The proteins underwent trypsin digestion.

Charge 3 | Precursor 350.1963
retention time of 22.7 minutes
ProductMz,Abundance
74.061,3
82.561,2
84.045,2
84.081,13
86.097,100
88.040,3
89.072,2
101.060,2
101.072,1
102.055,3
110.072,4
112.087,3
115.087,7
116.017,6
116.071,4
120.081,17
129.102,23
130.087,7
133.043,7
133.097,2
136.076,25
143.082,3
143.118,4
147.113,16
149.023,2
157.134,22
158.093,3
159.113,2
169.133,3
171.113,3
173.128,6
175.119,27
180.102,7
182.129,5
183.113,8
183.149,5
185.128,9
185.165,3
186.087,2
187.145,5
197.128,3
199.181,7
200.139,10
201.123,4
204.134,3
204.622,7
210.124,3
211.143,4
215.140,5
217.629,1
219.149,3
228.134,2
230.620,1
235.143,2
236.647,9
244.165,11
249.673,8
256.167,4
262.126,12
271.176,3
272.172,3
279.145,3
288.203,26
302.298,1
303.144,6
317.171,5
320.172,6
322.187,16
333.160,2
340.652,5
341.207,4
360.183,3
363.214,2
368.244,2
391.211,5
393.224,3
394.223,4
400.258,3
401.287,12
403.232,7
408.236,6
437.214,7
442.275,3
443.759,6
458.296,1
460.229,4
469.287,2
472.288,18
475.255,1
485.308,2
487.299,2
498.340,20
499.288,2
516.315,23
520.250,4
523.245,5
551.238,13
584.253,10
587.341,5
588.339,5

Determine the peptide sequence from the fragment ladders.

Neutral mass 1047.567 Da (precursor m/z 350.1963, 3+).

Reading the y ions from the C-terminus, with water plus a proton (19.018) as the start:
y1 175.119: +156.101 = R
y2 288.203: +113.084 = L/I
y3 401.287: +113.084 = L/I
y4 498.340: +97.053 = P
Delta (MH+ - last y): 550.23 = a gap that this step does not resolve

For the b series, read from the N-terminus and start from a proton (1.007):
b2 320.172: +319.165 = a mass that would fit R + Y
b3 391.211: +71.039 = A
b4 551.238: +160.027 = C(+57.02)

Together the steps give <gap 319.165>AC[+57.0215]PLLR, with each open stretch written as its mass. Mass does not tell L from I, so L stands for either.

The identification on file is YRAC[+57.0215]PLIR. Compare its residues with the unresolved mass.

YR accounts for the 319.165 gap (calc. 319.164).
Total: 1047.565 Da calculated, 1047.567 Da from the precursor.

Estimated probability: 99%
What each peak is: Imm-L/I = 86.097 | Imm-R-NH3 = 112.087 | Imm-C(cam) = 133.043 | Imm-Y = 136.076 | y1-NH3 = 158.093 | y1 = 175.119 | y4^2+ = 249.673 | y2-NH3 = 271.176 | y2 = 288.203 | b2-NH3 = 303.144 | b2 = 320.172 | a3 = 363.214 | b3 = 391.211 | y3 = 401.287 | y4 = 498.340 | a4 = 523.245 | b4 = 551.238